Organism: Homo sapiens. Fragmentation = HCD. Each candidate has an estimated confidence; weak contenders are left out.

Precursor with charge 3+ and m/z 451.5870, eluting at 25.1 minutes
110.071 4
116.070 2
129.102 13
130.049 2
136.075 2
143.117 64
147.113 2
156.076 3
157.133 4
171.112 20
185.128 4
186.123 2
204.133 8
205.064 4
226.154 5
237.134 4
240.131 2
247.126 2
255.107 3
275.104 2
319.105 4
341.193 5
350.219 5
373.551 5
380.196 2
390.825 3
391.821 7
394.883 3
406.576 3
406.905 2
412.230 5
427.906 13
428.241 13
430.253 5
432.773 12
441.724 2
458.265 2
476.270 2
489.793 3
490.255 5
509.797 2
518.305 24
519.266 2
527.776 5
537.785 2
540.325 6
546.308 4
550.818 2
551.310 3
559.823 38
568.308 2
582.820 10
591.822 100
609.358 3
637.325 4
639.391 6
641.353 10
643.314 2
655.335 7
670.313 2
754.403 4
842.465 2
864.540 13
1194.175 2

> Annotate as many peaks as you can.
mz,ion
147.113,y1
204.133,y2
341.193,y3
412.230,y4
540.325,y5
639.391,y6
864.540,y8
432.773,y8^2+
489.793,y9^2+
518.305,y10^2+
591.822,y11^2+
394.883,y11^3+
641.353,y12^2+
427.906,y12^3+
171.112,b2
129.102,y1-H2O
186.123,y2-H2O
509.797,y10-NH3^2+
559.823,y11-CH4SO^2+
609.358,y12-CH4SO^2+
143.117,a2
430.253,parent-CH4SO^3+
205.064,int. M[+15.9949]G
226.154,int. PK
319.105,int. M[+15.9949]GN
110.071,imm. H
428.241,y12^3+ 13C

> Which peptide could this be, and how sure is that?
1. AVM[+15.9949]GNPKVKAHGK: very strong, 99%